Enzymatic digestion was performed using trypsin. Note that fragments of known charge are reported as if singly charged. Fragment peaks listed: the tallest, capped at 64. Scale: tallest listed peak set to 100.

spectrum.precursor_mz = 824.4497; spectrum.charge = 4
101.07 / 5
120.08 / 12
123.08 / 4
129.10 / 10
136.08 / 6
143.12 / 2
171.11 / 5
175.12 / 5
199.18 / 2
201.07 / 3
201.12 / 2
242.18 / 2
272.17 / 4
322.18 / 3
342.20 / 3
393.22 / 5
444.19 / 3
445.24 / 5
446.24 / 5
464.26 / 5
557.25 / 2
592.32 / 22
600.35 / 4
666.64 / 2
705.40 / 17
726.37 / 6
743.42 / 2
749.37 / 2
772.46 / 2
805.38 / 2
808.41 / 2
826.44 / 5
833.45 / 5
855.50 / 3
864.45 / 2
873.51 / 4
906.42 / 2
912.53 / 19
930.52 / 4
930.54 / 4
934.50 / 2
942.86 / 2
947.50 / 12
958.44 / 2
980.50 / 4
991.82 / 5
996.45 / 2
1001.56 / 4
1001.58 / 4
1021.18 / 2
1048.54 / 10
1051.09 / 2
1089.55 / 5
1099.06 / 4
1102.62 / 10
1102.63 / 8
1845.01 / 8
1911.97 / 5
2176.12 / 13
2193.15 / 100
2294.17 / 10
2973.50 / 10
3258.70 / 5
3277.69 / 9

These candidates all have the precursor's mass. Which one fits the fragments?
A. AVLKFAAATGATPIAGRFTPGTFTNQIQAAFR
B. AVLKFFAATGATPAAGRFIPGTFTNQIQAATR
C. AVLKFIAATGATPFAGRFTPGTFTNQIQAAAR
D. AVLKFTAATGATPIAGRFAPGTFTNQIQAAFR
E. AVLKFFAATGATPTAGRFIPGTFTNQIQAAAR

A - AVLKFAAATGATPIAGRFTPGTFTNQIQAAFR.

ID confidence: 0.99
Peak assignments: 101.07 (immonium Q) | 120.08 (immonium F) | 143.12 (a2) | 171.11 (b2) | 175.12 (y1) | 242.18 (int(LK)) | 322.18 (y2) | 393.22 (y3) | 464.26 (y4) | 592.32 (y5) | 600.35 (b13 2+) | 705.40 (y6) | 772.46 (b8) | 833.45 (y7) | 855.50 (b9-H2O) | 873.51 (b9) | 912.53 (b10-H2O) | 930.54 (b10) | 947.50 (y8) | 1001.58 (b11) | 1048.54 (y9) | 1102.63 (b12) | 1845.01 (b19) | 1911.97 (y17) | 2176.12 (y20-NH3) | 2193.15 (y20) | 2294.17 (y21)